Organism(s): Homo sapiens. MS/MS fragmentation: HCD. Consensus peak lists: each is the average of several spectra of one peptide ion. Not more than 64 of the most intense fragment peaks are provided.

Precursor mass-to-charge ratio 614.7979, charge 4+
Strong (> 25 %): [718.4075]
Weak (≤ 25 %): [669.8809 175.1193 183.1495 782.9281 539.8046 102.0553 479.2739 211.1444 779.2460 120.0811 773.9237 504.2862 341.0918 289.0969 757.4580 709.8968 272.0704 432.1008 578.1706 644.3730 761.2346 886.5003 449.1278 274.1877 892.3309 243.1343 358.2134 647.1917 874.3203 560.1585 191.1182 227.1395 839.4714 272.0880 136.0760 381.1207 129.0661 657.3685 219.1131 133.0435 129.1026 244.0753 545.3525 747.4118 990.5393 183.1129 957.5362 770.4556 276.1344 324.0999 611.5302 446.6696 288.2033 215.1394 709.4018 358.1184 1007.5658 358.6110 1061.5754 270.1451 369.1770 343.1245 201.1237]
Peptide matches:
- EC(+57.02)C(+57.02)QSNLEPLFAGYIETLRR	90%
Molecular formula: C105H166N30O34S2
Calculated monoisotopic mass: 2455.1624 Da
Explained intensity: 84%
Bond coverage: 9 of 19
From protein: Keratin, type II cuticular Hb3 (KRT83, P78385)
Protein positions: 150-169
Residues whose order the peaks leave open: E1-Q4, S5-N6, L10-F11, G13-E16, T17-R19
Peak labels: a1 = 102.0553, imm. F = 120.0811, internal AG = 129.0661, imm. C(cam) = 133.0435, imm. Y = 136.0760, y1 = 175.1193, internal PL-28 = 183.1495, internal FA-28 = 191.1182, internal PL = 211.1444, internal TL = 215.1394, internal FA = 219.1131, internal LE = 243.1343, b2-18 = 272.0704, internal FAG = 276.1344, internal C(+57.02)Q = 289.0969, internal PLF = 358.2134, b3-18 = 432.1008, internal C(+57.02)C(+57.02)Q = 449.1278, y12^3 = 479.2739, y8^2 = 504.2862, y9^2 = 539.8046, y4 = 545.3525, b4-18 = 560.1585, b4 = 578.1706, b5-18 = 647.1917, y5-17 = 657.3685, y11^2 = 669.8809, y12-18^2 = 709.4018, y12-17^2 = 709.8968, y12^2 = 718.4075, b6-18 = 761.2346, y6-17 = 770.4556, y13-18^2 = 773.9237, b6 = 779.2460, y13^2 = 782.9281, y14^2 = 839.4714, b7-18 = 874.3203, b7 = 892.3309, y8-17 = 990.5393, y8 = 1007.5658, y9-17 = 1061.5754